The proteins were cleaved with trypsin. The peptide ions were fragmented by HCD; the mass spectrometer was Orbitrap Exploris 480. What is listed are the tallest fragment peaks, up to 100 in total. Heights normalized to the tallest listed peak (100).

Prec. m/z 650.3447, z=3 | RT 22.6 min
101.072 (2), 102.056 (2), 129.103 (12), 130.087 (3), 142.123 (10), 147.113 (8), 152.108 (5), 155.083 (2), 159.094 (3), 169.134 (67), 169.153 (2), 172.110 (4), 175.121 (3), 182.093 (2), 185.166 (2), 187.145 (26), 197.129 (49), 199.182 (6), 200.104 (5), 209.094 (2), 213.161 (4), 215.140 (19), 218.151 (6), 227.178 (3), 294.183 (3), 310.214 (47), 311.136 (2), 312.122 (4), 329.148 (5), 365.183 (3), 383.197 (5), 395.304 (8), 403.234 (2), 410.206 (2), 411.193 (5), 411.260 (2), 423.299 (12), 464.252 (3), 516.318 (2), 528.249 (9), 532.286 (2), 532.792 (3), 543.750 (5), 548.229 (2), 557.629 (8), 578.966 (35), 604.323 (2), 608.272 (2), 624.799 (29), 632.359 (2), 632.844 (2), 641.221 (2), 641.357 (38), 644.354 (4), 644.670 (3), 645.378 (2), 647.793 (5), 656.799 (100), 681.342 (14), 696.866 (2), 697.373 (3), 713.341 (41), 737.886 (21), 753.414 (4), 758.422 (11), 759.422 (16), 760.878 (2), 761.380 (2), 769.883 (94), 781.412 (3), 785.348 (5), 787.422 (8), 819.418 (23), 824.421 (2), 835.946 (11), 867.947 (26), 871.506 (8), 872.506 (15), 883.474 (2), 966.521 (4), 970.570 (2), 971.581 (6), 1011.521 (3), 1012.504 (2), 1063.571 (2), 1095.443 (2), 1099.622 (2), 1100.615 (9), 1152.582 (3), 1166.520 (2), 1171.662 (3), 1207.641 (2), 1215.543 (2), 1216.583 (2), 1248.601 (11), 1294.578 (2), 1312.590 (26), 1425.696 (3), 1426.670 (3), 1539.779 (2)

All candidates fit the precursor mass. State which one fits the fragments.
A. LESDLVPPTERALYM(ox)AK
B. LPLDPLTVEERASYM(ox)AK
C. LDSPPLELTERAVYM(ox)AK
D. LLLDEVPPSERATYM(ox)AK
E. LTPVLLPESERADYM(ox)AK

The peptide is LTPVLLPESERADYM(ox)AK (E).

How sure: 0.99
Labelled peaks:
102.06 → immonium E
129.10 → y1-H2O
130.09 → y1-NH3
147.11 → y1
185.17 → int. VL-CO
187.15 → a2
197.13 → b2-H2O
199.18 → int. LL-CO
213.16 → int. VL
215.14 → b2
218.15 → y2
227.18 → int. LL
294.18 → b3-H2O
310.21 → int. PVL
365.18 → y3
411.26 → b4
423.30 → int. PVLL
464.25 → y4-CH4SO
528.25 → y4
543.75 → y9++
578.97 → y15+++
608.27 → y10++
624.80 → y11-CH4SO++
644.67 → prec-NH3+++
647.79 → y11-H2O++
656.80 → y11++
681.34 → y12-CH4SO++
713.34 → y12++
737.89 → y13-CH4SO++
760.88 → y13-H2O++
761.38 → y13-H2O++ iso1
769.88 → y13++
787.42 → y14-CH4SO++
819.42 → y14++
835.95 → y15-CH4SO++
867.95 → y15++
1215.54 → y10
1294.58 → y11-H2O
1312.59 → y11